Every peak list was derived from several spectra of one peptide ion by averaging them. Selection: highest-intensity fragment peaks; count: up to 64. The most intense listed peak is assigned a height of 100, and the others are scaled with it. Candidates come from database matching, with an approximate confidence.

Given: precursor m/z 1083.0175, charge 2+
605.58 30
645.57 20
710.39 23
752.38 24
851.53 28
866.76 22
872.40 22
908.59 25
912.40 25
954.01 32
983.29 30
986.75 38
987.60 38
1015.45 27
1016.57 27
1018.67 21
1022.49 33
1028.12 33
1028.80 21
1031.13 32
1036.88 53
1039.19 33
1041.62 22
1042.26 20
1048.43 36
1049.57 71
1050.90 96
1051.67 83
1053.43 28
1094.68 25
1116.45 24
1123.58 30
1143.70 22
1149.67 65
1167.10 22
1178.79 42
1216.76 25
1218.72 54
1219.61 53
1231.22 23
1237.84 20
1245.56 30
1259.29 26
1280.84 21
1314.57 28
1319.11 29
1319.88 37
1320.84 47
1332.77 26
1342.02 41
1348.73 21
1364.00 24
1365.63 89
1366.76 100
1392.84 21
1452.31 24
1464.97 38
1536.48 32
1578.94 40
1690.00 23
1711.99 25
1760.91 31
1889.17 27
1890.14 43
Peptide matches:
1. EADATVLVM[Oxidation]GLDQ[Deamidated]SIEAETR, 99%
Modifications: oxidation on M9 and deamidation on Q13 | Calculated monoisotopic mass: 2164.0205 Da | Matched intensity: 18% | Protein: Beta-D-xylosidase 1 (BXL1, Q9FGY1) | Position in protein: 483-502 | Order not shown by the fragments: D3-V6, L7-V8, M9-L11, D12-I15, E18-R20
Ion assignments:
605.58,y5
983.29,y18(2+)
1018.67,y19(2+)
1049.57,y9
1332.77,a13
1348.73,y12-18
1366.76,y12
1578.94,y14
1690.00,b16
1760.91,b17

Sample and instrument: The origin of the sample is Arabidopsis thaliana. For these spectra the fragmentation method was CID. The fragment scans are low resolution (about ±0.5 m/z).